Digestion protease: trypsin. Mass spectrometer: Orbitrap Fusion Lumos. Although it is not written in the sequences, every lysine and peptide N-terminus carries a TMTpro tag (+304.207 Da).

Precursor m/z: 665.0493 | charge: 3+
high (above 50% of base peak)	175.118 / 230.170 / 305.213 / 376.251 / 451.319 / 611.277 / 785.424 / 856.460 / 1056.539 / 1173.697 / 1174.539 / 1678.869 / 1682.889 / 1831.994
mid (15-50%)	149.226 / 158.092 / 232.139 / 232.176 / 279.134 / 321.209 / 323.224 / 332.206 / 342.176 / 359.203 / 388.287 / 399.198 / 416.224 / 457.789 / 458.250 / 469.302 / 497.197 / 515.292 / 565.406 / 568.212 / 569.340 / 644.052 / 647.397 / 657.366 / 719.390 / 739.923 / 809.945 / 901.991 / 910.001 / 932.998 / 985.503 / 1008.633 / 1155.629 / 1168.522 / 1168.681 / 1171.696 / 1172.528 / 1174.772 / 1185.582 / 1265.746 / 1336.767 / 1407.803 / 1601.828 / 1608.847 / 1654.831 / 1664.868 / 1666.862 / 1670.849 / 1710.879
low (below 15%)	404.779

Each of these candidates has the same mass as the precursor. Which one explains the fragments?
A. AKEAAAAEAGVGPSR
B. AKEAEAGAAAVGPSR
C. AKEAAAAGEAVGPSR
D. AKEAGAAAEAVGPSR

B.

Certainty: 99%
Interpreted peaks: 158.092: y1-17; 175.118: y1; 305.213: tag ion; 342.176: y3-17; 359.203: y3; 376.251: b1; 399.198: y4-17; 404.779: b2^2; 416.224: y4; 469.302: b3^2; 515.292: y5; 569.340: b5^2; 657.366: y7; 739.923: b10^2; 785.424: y9; 856.460: y10; 985.503: y11; 1008.633: b4; 1056.539: y12; 1185.582: y13; 1336.767: b8; 1407.803: b9